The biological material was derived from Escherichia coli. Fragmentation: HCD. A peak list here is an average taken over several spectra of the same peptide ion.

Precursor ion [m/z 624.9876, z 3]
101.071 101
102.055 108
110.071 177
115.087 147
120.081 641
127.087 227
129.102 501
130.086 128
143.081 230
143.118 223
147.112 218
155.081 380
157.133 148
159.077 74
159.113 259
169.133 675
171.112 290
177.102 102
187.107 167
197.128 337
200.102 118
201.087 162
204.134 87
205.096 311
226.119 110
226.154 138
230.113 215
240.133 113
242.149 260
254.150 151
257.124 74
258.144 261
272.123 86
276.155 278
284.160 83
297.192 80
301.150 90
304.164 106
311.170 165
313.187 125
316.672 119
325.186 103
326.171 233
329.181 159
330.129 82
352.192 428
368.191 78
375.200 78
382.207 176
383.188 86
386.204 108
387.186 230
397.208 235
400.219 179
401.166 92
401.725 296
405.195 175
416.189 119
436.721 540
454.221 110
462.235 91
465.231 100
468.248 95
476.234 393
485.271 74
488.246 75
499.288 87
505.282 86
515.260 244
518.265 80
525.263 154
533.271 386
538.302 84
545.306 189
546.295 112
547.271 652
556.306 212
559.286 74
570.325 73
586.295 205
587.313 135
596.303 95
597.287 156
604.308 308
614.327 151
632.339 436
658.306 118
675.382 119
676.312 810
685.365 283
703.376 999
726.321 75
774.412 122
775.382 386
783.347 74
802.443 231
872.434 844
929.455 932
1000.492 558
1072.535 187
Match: SVANAIIAACDEVLNNGK[Propionamide] - 0.60 / another sequence or form - 0.40
Explained peaks:
E immonium 102.055
a2 159.113
b2 187.107
b3-H2O 240.133
b3 258.144
b6-H2O 538.302
b6 556.306